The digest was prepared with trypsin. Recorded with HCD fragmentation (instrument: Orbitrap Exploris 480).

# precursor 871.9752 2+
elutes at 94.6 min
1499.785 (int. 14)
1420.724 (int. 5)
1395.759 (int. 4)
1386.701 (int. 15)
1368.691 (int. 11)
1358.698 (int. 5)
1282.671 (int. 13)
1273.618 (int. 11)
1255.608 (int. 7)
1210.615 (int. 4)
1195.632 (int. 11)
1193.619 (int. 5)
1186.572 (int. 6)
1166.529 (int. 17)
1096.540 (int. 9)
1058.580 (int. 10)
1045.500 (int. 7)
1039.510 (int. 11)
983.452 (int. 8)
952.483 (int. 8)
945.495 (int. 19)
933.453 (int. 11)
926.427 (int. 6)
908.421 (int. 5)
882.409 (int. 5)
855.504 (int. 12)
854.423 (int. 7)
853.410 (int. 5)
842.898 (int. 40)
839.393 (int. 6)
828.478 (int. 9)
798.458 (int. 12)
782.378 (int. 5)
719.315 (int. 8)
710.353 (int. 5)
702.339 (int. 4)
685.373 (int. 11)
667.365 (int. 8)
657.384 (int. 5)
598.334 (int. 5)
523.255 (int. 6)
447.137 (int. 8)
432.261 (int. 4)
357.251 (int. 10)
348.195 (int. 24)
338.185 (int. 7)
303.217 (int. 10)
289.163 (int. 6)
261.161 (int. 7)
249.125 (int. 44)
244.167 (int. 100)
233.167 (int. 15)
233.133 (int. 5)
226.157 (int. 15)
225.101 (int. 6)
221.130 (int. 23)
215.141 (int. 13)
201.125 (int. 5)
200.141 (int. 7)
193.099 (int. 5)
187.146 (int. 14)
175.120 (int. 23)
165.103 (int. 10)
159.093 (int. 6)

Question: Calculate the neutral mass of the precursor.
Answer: The expression (m/z − 1.00728) × 2 evaluates to 1741.936 Da.

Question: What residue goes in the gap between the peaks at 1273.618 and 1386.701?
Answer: Gap: 113.083 | Match: leucine or isoleucine (L/I) | Residue mass: 113.084

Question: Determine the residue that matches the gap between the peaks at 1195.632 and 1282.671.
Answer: The match is serine (S): gap 87.039, residue mass 87.032.

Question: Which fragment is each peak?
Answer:
* 244.167 = y2 +PK
* 357.251 = y3 +L
* 945.495 = y9
* 1058.580 = y10 +I
* 1195.632 = y11 +H
* 1282.671 = y12 +S
* 1395.759 = y13 +I
* 249.125 = b2 +TF
* 348.195 = b3 +V
* 685.373 = b6 +ISH
* 798.458 = b7 +I
* 1186.572 = b11
* 1273.618 = b12 +S
* 1386.701 = b13 +L
* 1499.785 = b14 +L
* 226.157 = y2-H2O
* 667.365 = b6-H2O
* 1255.608 = b12-H2O
* 1368.691 = b13-H2O
* 221.130 = a2
* 1358.698 = a13
* 201.125 = int IS
* 225.101 = int SH
* 338.185 = int ISH

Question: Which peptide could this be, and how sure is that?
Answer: TFVISHIGSEDSLLPK 99%

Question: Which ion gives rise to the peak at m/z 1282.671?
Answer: The ion observed at m/z 1282.671 is y12. It represents the last 12 residues (SHIGSEDSLLPK), charge 1+.

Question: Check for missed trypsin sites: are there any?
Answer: The peptide contains none.